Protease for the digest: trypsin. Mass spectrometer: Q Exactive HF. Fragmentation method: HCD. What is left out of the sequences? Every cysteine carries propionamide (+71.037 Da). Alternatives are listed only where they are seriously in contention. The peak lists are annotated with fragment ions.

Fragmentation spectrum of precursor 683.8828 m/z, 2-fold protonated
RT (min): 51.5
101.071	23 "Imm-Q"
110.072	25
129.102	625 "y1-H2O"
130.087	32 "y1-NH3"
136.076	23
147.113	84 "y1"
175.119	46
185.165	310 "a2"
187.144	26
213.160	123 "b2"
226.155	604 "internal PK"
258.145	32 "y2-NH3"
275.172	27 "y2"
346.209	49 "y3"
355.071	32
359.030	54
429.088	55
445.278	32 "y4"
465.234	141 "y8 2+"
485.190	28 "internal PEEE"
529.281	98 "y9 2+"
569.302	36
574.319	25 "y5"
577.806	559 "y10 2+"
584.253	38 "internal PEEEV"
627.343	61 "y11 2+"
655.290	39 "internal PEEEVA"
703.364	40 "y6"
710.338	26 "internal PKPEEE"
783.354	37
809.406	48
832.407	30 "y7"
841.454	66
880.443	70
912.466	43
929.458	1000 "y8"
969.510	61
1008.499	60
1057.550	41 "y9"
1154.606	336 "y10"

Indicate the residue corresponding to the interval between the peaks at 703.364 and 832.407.
The gap comes to 129.043. The residue that fits is glutamate (E), residue mass 129.043.

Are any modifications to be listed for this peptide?
Modifications to report: none.

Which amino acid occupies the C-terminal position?
K, that is, lysine.

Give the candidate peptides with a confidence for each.
IVPKPEEEVAQK
Certainty: 99%

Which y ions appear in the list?
y1, y2, y3, y4, y5, y6, y7, y8, y9, y10 and y11.

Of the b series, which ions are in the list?
b2.